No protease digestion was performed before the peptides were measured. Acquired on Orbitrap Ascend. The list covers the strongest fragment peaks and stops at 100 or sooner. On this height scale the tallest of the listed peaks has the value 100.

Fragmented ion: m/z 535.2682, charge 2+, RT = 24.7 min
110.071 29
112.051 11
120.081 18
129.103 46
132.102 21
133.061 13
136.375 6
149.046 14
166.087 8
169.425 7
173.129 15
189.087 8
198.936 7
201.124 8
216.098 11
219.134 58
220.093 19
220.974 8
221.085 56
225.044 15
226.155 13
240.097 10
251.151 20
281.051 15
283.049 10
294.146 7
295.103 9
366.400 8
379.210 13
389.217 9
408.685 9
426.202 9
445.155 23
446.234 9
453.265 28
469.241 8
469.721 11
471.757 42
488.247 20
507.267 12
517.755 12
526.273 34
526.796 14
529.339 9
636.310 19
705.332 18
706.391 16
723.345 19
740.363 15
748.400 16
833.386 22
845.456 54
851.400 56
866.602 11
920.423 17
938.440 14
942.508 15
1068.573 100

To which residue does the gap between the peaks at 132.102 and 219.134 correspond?
Gap 87.032: serine (S), residue mass 87.032.

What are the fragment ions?
132.10	y1 +L
219.13	y2 +S
251.15	b2 +LH
379.21	b3 +Q
507.27	b4 +Q
636.31	b5 +E
723.35	b6 +S
851.40	b7 +Q
426.20	b7²⁺
938.44	b8 +S
469.72	b8²⁺
201.12	y2-H2O
705.33	b6-H2O
833.39	b7-H2O
920.42	b8-H2O
110.07	Imm-H

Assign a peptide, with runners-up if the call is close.
LHQQESQSL - 0.99

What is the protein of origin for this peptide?
Integrin alpha-5 (ITGA5, P08648), residues 926 to 934.

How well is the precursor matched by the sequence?
Theory gives m/z 535.2673; the error is then +1.7 ppm.

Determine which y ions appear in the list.
y1 and y2.